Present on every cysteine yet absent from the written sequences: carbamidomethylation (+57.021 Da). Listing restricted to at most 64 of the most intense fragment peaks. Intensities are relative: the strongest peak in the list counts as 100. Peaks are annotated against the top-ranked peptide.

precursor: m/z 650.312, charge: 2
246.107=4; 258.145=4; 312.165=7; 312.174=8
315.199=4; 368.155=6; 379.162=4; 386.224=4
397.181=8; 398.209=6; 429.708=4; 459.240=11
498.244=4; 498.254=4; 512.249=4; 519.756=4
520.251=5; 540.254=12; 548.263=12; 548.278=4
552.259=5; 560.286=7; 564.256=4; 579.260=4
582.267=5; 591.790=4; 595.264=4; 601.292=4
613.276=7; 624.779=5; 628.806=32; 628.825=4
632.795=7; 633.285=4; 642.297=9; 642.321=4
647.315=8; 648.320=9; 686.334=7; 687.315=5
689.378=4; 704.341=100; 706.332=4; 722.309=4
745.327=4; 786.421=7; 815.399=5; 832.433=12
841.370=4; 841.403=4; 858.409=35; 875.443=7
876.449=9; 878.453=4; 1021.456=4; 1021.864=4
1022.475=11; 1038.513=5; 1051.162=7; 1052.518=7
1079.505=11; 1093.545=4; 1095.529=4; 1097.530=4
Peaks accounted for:
y2+: 312.174
y3+: 459.240
y4+: 560.286
y5+: 647.315
y6+: 704.341
y7+: 875.443
y8+: 1038.513
y8++: 519.756
y9+: 1095.529
y9++: 548.263
b8+: 841.370
y6-H2O+: 686.334
y6-NH3+: 687.315
y7-NH3+: 858.409
y7-NH3++: 429.708
y8-NH3+: 1021.456
y10-NH3++: 613.276
b5-NH3+: 579.260
b7-H2O+: 722.309
internal GST: 246.107
internal FGY: 368.155
Top hit: GFGYK[Carbamyl]GSTFHR (30%); [Carbamyl]-GFGYKGSTFHR (15%)
Same sequence; the site is what is uncertain.

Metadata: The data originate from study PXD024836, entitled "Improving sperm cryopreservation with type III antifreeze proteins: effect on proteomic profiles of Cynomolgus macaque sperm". Protease: trypsin. The instrument in this experiment was timsTOF Pro.